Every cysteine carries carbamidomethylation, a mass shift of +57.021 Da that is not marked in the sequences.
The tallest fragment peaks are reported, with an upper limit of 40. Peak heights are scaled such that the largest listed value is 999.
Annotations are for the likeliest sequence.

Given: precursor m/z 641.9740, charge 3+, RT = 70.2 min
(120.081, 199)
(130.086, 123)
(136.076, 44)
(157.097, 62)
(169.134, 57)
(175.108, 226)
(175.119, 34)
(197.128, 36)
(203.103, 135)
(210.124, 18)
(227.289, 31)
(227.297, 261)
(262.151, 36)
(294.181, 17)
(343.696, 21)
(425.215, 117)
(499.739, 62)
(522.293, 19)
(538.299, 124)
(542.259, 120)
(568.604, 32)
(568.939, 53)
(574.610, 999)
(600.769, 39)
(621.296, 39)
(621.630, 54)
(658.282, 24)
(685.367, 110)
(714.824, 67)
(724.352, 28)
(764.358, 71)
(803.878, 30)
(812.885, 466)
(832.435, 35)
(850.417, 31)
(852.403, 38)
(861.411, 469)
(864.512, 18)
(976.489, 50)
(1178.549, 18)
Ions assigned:
| m/z | ion |
|---|---|
| 175.12 | y1 +R |
| 262.15 | y2 +S |
| 425.22 | y3 +Y |
| 538.30 | y4 +L |
| 685.37 | y5 +F |
| 832.44 | y6 +F |
| 976.49 | y8 +GS |
| 1178.55 | y10 +SD |
| 658.28 | y11++ +D[Cation:Na] |
| 714.82 | y12++ +L |
| 764.36 | y13++ +V |
| 812.89 | y14++ +P |
| 542.26 | y14+++ |
| 861.41 | y15++ +P |
| 574.61 | y15+++ |
| 203.10 | b2 +TT |
| 803.88 | y14-H2O++ |
| 852.40 | y15-H2O++ |
| 175.11 | a2 |
| 169.13 | int(PV-CO) |
| 197.13 | int(PV) |
| 294.18 | int(PPV) |
| 120.08 | Imm-F |
| 136.08 | Imm-Y |
Peptide: TTPPVLDSDGSFFLYSR with a sodium ion in place of a proton (+21.982 Da) (unlocalised)
Confidence in the match: good
Species: Homo sapiens

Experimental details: The biological source of the sample is Homo sapiens. Peptides were produced with trypsin as the protease. Fragmentation: HCD; instrument: Orbitrap Exploris 480.